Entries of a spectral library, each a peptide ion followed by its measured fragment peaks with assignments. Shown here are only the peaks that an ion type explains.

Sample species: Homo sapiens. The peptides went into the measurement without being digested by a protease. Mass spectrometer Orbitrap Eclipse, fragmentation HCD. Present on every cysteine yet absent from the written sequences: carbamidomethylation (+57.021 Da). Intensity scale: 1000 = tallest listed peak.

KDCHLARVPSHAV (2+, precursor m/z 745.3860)
[244.128, 1000] b2
[651.335, 996] b11(2+)
[686.852, 922] b12(2+)
[836.472, 833] y8
[736.878, 749] prec-17(2+)
[949.567, 633] y9
[980.504, 614] b8
[623.828, 529] y11(2+)
[736.380, 470] prec-18(2+)
[541.225, 465] b4
[510.268, 463] y5
[952.521, 425] a8
[226.117, 416] b2-18
[881.447, 379] b7
[1086.623, 357] y10
[1246.629, 320] y11
[654.306, 294] b5
[1146.567, 286] b10-18
[326.182, 280] y3
[1164.595, 265] b10
[765.450, 239] y7
Conf.: confident

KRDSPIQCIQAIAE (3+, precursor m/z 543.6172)
[649.338, 1000] b11(2+)
[148.059, 785] y1
[219.096, 777] y2
[705.881, 520] b12(2+)
[130.048, 460] y1-18
[613.825, 322] b10(2+)
[549.788, 284] b9(2+)
[741.403, 170] b13(2+)
[697.397, 145] b6
[825.453, 119] b7
[493.241, 110] b8(2+)
[741.882, 102] y13-18(2+)
[402.178, 98] IQC internal
Conf.: confident

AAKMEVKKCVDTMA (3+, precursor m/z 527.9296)
[681.352, 1000] b12(2+)
[221.094, 472] y2
[630.830, 451] b11(2+)
[531.266, 437] b5
[672.347, 419] b12-18(2+)
[630.334, 332] b6
[746.884, 299] b13(2+)
[402.215, 291] b4
[573.318, 270] b10(2+)
[747.359, 248] y13-17(2+)
[514.777, 211] b9-18(2+)
Conf.: confident